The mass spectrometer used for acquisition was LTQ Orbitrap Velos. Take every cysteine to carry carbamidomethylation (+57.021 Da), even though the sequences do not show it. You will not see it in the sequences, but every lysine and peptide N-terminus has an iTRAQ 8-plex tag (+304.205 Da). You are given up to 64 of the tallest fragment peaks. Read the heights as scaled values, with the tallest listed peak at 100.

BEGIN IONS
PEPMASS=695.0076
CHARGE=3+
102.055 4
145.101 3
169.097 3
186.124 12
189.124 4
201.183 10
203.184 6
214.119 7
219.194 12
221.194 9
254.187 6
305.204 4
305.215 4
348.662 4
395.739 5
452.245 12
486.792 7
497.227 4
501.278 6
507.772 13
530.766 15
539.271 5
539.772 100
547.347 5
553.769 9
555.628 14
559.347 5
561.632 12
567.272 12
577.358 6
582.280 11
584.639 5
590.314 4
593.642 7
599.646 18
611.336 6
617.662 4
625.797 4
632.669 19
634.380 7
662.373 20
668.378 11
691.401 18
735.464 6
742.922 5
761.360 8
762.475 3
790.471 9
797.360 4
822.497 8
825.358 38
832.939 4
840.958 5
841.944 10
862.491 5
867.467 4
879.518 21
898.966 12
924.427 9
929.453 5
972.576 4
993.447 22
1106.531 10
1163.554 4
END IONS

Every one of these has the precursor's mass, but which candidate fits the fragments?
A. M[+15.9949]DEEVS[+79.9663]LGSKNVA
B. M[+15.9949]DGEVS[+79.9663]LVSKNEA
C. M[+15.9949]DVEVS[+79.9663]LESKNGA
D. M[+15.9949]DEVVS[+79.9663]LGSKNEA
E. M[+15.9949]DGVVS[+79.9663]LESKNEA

Candidate A: M[+15.9949]DEEVS[+79.9663]LGSKNVA. A count of matched b and y ions gives 8 for A, 2 for B, 2 for C, 2 for D and 2 for E.

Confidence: very strong
Fragment matches: {"immonium E": 102.055, "y2": 189.124, "cleaved tag": 305.215, "b1": 452.245, "internal GSK-H2O": 559.347, "b2": 567.272, "internal GSK": 577.358, "internal SKN": 634.380, "internal GSKN": 691.401, "y4": 735.464, "b4-CH4SO": 761.360, "a4": 797.360, "y5": 822.497, "b4": 825.358, "b10-H3PO4(2+)": 841.944, "y6-NH3": 862.491, "y6": 879.518, "b11-H3PO4(2+)": 898.966, "b5": 924.427, "b6-H3PO4": 993.447, "b7-H3PO4": 1106.531, "b8-H3PO4": 1163.554}